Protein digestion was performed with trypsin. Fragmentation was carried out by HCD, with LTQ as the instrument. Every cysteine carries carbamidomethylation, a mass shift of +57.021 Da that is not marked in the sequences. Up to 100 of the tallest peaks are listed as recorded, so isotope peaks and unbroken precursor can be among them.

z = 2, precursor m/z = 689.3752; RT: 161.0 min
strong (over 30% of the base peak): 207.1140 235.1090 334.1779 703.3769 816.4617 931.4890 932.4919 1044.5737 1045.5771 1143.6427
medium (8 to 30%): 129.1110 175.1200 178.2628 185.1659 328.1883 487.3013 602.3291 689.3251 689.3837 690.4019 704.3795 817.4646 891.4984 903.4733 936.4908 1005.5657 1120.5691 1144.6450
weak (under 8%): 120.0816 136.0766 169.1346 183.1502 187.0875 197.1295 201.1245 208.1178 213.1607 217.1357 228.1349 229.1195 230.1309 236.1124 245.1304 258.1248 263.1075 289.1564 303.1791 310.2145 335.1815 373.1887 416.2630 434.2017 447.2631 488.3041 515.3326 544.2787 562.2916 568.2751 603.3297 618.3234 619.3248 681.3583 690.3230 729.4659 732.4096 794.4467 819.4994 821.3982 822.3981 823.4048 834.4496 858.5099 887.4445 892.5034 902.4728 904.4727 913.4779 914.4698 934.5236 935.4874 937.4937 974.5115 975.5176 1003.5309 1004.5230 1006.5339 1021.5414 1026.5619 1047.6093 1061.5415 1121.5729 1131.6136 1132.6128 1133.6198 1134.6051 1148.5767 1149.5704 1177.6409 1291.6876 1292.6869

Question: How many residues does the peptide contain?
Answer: Residue count: 12.

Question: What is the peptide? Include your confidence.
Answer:
* SFVLDLTDAIQR - 0.99

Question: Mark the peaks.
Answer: 931.49 = y8 | 1044.57 = y9 | 235.11 = b2 | 207.11 = a2 | 703.38 = y6 | 816.46 = y7 | 334.18 = b3 | 1045.58 = y9+i | 932.49 = y8+i | 1143.64 = y10 | 487.30 = y4 | 602.33 = y5 | 175.12 = y1 | 1144.65 = y10+i | 817.46 = y7+i | 328.19 = int VLD | 704.38 = y6+i | 185.17 = int VL-CO | 229.12 = int LD | 120.08 = imm F | 303.18 = y2 | 201.12 = int LD-CO | 416.26 = y3 | 236.11 = b2+i | 213.16 = int VL | 562.29 = b5 | 1026.56 = y9-H2O | 913.48 = y8-H2O | 335.18 = b3+i | 447.26 = b4 | 208.12 = a2+i | 603.33 = y5+i | 488.30 = y4+i | 544.28 = b5-H2O | 914.47 = y8-NH3

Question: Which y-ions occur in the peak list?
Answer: y1, y2, y3, y4, y5, y6, y7, y8, y9 and y10.

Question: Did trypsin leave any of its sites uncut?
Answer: None were missed.

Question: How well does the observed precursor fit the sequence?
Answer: By calculation the m/z is 689.3723, which means an error of +4.3 ppm.

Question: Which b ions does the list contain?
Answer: b2, b3, b4 and b5.